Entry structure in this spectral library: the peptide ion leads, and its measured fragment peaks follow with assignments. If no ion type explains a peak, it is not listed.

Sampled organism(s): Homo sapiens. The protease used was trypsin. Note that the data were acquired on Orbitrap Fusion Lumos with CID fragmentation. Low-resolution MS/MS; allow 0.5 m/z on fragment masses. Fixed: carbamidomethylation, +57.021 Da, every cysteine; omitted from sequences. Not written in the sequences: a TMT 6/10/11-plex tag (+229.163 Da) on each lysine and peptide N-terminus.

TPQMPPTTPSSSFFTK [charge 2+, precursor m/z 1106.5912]
331.29 <42> (b1+),
376.35 <20> (y1+),
477.31 <31> (y2+),
528.40 <34> (a3+),
556.36 <138> (b3+),
624.48 <31> (y3+),
659.40 <117> (a4+),
669.47 <14> (b4-H2O+),
687.41 <326> (b4+),
688.29 <13> (b4+ 13C),
763.53 <264> (y12++),
771.52 <20> (y4+),
784.50 <16> (b5+),
829.04 <39> (y13++),
858.54 <23> (y5+),
941.56 <182> (y15++),
945.63 <20> (y6+),
982.61 <33> (b7+),
1032.71 <10> (y7+),
1065.69 <18> (b8-H2O+),
1083.65 <72> (b8+),
1097.70 <21> (prec-H2O++),
1129.73 <260> (y8+),
1130.65 <18> (y8+ 13C),
1230.81 <69> (y9+),
1331.77 <32> (y10+),
1354.73 <13> (b11+),
1428.84 <123> (y11+),
1507.91 <51> (y12-H2O+),
1525.88 <999> (y12+),
1526.89 <70> (y12+ 13C),
1588.87 <23> (b13+),
1656.94 <69> (y13+),
1735.91 <25> (b14+),
1836.98 <27> (b15+),
1882.01 <213> (y15+),
1882.95 <20> (y15+ 13C)
How sure: very strong

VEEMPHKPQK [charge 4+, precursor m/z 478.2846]
301.27 <310> (a1+),
329.25 <47> (b1+),
365.99 <140> (y5+++),
376.32 <103> (y1+),
398.36 <268> (y6+++),
437.37 <999> (b7+++),
442.16 <281> (y7+++),
458.36 <58> (b2+),
467.79 <119> (b6-H2O++),
504.34 <80> (y2+),
548.46 <163> (y5++),
587.37 <300> (b3+),
588.37 <43> (b3+ 13C),
597.08 <238> (y6++),
601.47 <752> (y3+),
602.44 <99> (y3+ 13C),
655.49 <416> (b7++),
718.44 <347> (b4+),
719.40 <59> (b4+ 13C),
815.52 <30> (b5+)
How sure: very strong

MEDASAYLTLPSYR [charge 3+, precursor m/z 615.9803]
499.30 <202> (b7++),
506.89 <28> (y8++),
522.34 <775> (y4+),
523.34 <55> (y4+ 13C),
555.88 <318> (b8++),
597.32 <250> (b9-H2O++),
606.34 <271> (b9++),
635.40 <187> (y5+),
636.42 <20> (y5+ 13C),
653.95 <999> (b10-H2O++),
662.97 <165> (b10++),
676.30 <20> (b4+),
736.44 <288> (y6+),
737.46 <25> (y6+ 13C),
745.45 <40> (b5-H2O+),
827.45 <34> (b13-H2O++),
834.48 <156> (b6+),
849.54 <70> (y7+),
997.51 <112> (b7+)
How sure: very strong